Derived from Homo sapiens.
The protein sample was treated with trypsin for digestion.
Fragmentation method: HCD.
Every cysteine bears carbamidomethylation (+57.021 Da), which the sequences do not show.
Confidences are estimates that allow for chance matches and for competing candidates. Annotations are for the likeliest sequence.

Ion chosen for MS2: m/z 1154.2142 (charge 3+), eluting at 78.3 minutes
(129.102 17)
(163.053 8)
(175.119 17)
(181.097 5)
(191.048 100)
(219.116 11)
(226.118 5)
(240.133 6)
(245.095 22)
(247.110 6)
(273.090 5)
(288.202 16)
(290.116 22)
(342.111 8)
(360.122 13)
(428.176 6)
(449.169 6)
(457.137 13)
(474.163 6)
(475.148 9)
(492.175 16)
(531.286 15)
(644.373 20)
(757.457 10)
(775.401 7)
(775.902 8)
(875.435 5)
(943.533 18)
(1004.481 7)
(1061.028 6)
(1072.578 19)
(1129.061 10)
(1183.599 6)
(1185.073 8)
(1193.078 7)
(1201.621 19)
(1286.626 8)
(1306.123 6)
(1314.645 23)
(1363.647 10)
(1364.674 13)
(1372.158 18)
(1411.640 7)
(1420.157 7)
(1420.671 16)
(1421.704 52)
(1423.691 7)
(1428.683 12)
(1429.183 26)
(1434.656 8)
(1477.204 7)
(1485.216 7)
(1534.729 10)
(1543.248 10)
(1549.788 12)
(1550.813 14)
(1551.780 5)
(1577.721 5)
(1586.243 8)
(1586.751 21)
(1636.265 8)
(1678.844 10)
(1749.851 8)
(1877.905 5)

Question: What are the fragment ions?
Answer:
* 175.12 = y(1)+
* 288.20 = y(2)+
* 531.29 = y(4)+
* 644.37 = y(5)+
* 757.46 = y(6)+
* 943.53 = y(7)+
* 1072.58 = y(8)+
* 1201.62 = y(9)+
* 1364.67 = y(10)+
* 1421.70 = y(11)+
* 1549.79 = y(12)+
* 775.40 = y(12)++
* 1678.84 = y(13)+
* 1749.85 = y(14)+
* 875.44 = y(14)++
* 1877.91 = y(15)+
* 1129.06 = y(18)++
* 1193.08 = y(19)++
* 1314.65 = y(21)++
* 1428.68 = y(23)++
* 1485.22 = y(24)++
* 1586.24 = y(26)++
* 191.05 = b(1)+
* 290.12 = b(2)+
* 492.18 = b(4)+
* 1183.60 = y(9)-H2O+
* 1306.12 = y(21)-NH3++
* 1420.16 = y(23)-NH3++
* 1577.72 = y(26)-NH3++
* 226.12 = b(2)-CH4SO+
* 428.18 = b(4)-CH4SO+
* 474.16 = b(4)-H2O+
* 163.05 = a(1)+
* 775.90 = y(12)++ isotope
* 1429.18 = y(23)++ isotope
* 1586.75 = y(26)++ isotope

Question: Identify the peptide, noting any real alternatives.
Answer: (carb)-M(ox)VSDINNGWQHLEQAEKGYEEWLLNEIR (prob. 99%)

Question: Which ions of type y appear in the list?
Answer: y1, y2, y4, y5, y6, y7, y8, y9, y10, y11, y12, y13, y14, y15, y18, y19, y21, y23, y24 and y26.

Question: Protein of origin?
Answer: Alpha-actinin-4 (ACTN4, O43707), residues 379 to 406.